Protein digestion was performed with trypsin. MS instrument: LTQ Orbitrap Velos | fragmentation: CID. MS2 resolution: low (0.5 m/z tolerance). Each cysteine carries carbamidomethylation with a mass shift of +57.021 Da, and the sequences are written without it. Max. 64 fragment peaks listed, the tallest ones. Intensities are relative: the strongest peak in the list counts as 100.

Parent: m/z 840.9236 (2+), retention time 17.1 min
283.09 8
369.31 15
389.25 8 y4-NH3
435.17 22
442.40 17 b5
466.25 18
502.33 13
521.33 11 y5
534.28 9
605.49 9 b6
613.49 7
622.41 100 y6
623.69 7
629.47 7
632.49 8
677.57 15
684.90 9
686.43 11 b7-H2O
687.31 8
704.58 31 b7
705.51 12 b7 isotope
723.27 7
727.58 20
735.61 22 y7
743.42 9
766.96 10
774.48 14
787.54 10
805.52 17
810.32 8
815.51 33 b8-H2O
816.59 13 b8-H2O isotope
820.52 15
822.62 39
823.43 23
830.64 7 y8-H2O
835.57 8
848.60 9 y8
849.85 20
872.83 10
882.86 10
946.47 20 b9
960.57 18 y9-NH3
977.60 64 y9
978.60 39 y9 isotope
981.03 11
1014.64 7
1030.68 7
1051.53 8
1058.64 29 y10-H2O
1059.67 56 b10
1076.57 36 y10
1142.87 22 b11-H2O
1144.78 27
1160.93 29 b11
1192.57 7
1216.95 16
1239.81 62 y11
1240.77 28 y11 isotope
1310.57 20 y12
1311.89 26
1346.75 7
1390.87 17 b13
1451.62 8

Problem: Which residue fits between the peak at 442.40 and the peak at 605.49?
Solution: Subtraction gives 163.09, which matches the residue mass of tyrosine (Y) (163.06).

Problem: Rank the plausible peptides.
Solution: VGDVAYVELLTDDSGK (0.99)

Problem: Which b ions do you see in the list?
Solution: b5, b6, b7, b9, b10, b11 and b13.

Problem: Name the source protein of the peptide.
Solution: RRM domain-containing protein (A0A8R2APH0), residues 62 to 77 (not unique: other genes encoding it, 1).

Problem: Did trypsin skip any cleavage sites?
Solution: No site was missed.

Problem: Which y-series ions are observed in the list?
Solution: y5, y6, y7, y8, y9, y10, y11 and y12.